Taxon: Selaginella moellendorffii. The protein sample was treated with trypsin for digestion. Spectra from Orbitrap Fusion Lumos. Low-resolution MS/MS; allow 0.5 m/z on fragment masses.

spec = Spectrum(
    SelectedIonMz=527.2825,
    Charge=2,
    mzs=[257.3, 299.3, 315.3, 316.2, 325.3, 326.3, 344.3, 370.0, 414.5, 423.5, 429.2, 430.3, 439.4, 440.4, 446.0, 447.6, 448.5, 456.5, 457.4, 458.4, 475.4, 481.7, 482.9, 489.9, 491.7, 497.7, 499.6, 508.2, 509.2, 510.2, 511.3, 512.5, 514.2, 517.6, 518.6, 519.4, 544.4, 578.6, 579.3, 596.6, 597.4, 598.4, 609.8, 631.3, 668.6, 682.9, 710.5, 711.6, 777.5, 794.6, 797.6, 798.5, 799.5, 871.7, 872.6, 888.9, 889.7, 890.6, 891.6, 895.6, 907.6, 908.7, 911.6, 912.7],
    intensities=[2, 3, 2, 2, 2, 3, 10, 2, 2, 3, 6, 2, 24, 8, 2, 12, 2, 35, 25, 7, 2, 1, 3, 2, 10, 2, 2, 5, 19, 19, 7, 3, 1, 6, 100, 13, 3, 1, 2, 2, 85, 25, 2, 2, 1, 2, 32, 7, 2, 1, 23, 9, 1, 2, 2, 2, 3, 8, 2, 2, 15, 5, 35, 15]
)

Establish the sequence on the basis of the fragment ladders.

The precursor appears at m/z 527.2825 with charge 2+; its neutral mass is 1052.550 Da.

From a start of water plus a proton (19.018), the y ions read from the C-terminal end:
y(n) 423.5: +404.5 = a stretch of undetermined residues
y(n) 510.2: +86.7 = S
y(n) 597.4: +87.2 = S
y(n) 710.5: +113.1 = L/I
y(n) 797.6: +87.1 = S
y(n) 911.6: +114.0 = N
Spacing between the final y ion and MH+: 142.0 = maybe A + A

From the N-terminus, the b series, with one proton (1.007) as its origin:
b(n) 257.3: +256.3 = maybe K/Q + K/Q
b(n) 344.3: +87.0 = S
b(n) 457.4: +113.1 = L/I
b(n) 544.4: +87.0 = S
b(n) 631.3: +86.9 = S
b(n) 907.6: +276.3 = a gap (could be E + F, or E + M(+15.99), or L/I + Y, in either order)
From the final b ion to the full peptide (MH+, water subtracted): 127.9 = K/Q

Putting the steps together: [gap 142.0]NSLSS[gap 276.3](K/Q). This is not a full sequence. Mass does not tell L from I, so L stands for either.

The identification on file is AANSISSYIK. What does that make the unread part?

142.0: AA, 142.074 by calculation
276.3: YI, 276.147 by calculation
Whole peptide: calculated 1052.550 Da, measured 1052.550.

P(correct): 99%
Annotation:
| m/z | ion |
|---|---|
| 257.3 | b3 |
| 299.3 | y5++ |
| 316.2 | a4 |
| 326.3 | b4-H2O |
| 344.3 | b4 |
| 423.5 | y3 |
| 439.4 | b5-H2O |
| 447.6 | y8-H2O++ |
| 456.5 | y8++ |
| 457.4 | b5 |
| 458.4 | b5 M+1 |
| 491.7 | y9++ |
| 510.2 | y4 |
| 511.3 | y4 M+1 |
| 518.6 | precursor-H2O++ |
| 544.4 | b6 |
| 597.4 | y5 |
| 598.4 | y5 M+1 |
| 631.3 | b7 |
| 710.5 | y6 |
| 711.6 | y6 M+1 |
| 797.6 | y7 |
| 798.5 | y7 M+1 |
| 889.7 | b9-H2O |
| 890.6 | b9-NH3 |
| 891.6 | b9-NH3 M+1 |
| 907.6 | b9 |
| 908.7 | b9 M+1 |
| 911.6 | y8 |
| 912.7 | y8 M+1 |